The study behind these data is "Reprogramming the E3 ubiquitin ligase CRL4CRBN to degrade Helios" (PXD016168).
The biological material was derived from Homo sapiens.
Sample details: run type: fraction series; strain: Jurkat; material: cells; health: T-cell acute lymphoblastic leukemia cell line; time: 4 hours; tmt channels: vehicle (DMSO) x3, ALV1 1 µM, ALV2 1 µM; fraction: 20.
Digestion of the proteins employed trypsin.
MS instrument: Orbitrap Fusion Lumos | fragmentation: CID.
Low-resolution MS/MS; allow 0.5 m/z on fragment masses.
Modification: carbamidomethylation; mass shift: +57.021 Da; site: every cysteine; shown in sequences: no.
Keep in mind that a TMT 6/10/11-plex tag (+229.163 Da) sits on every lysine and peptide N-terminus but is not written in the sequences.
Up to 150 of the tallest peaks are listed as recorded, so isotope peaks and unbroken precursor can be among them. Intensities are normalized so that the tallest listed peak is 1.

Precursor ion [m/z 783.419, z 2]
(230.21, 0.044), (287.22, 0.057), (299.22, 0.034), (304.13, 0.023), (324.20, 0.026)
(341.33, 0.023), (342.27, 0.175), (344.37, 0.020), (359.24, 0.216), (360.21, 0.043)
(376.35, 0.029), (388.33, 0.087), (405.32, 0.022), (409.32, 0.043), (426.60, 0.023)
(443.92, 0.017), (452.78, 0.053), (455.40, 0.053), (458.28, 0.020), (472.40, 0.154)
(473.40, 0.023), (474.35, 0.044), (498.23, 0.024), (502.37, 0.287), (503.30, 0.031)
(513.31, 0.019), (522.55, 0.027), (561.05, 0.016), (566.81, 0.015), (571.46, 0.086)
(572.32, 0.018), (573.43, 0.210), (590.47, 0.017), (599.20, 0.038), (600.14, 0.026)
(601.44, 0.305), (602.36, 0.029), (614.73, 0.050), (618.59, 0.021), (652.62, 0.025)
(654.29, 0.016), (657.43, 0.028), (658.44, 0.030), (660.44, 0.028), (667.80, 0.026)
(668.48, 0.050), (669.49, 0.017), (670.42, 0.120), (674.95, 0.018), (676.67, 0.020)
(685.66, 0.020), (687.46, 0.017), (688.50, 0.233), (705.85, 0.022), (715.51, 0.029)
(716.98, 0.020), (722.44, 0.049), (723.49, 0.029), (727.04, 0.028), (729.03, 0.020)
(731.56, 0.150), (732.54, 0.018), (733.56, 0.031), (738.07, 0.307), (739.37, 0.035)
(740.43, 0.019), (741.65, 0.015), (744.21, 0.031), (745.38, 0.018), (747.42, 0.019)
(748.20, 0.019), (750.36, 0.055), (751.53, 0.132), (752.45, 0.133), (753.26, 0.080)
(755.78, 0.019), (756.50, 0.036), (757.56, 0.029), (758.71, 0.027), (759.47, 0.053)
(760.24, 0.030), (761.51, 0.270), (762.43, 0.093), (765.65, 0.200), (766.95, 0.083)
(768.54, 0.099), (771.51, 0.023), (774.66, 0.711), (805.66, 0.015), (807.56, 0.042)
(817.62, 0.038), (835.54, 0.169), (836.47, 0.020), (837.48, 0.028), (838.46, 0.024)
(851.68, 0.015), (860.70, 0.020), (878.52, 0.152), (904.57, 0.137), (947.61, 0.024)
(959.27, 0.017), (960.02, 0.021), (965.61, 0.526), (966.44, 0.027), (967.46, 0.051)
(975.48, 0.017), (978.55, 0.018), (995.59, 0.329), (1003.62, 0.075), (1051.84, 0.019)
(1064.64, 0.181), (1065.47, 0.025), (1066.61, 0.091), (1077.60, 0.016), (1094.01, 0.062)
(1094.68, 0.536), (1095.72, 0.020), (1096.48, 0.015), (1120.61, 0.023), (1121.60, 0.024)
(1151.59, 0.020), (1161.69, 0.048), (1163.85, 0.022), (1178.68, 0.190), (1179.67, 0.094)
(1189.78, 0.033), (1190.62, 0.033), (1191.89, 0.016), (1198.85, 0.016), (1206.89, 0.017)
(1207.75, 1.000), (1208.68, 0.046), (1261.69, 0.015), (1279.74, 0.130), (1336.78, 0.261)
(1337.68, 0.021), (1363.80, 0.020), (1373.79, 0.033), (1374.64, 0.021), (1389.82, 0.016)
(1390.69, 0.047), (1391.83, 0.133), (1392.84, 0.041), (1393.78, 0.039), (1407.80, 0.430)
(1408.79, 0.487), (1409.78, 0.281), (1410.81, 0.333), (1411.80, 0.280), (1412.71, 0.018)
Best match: GTNVSFCVLPSR, near certain
Modifications: only the fixed ones; Chemical formula: C65[13C]4H113N18[15N]O20S; Bond coverage: 10 of 11; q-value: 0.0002; Protein: Synaptojanin-1 (SYNJ1, O43426); Position in protein: 1525-1536; Protein's organism: Homo sapiens; Neutral mass: 1564.823 Da
Peak assignments:
1207.75 → b9
774.66 → precursor-H2O(2+)
1094.68 → b8
965.61 → y8
995.59 → b7
601.44 → b4
502.37 → b3
688.50 → b5
359.24 → y3
573.43 → a4
1178.68 → y10
1064.64 → y9
342.27 → y3-NH3
835.54 → b6
472.40 → y4
878.52 → y7
731.56 → y6
1391.83 → b11
1279.74 → y11
670.42 → b5-H2O
1179.67 → y10 M+1
1066.61 → a8
388.33 → b2
571.46 → y5
287.22 → b1
455.40 → y4-NH3
1161.69 → y10-NH3
1208.68 → b9 M+1
474.35 → a3
360.21 → y3 M+1
807.56 → a6
1392.84 → b11 M+1
817.62 → b6-H2O
1189.78 → b9-H2O
1373.79 → b11-H2O
503.30 → b3 M+1
602.36 → b4 M+1
660.44 → a5
966.44 → y8 M+1
1065.47 → y9 M+1
947.61 → y8-H2O
341.33 → y3-H2O
473.40 → y4 M+1
1374.64 → b11-H2O M+1
836.47 → b6 M+1
1095.72 → b8 M+1
572.32 → y5 M+1
732.54 → y6 M+1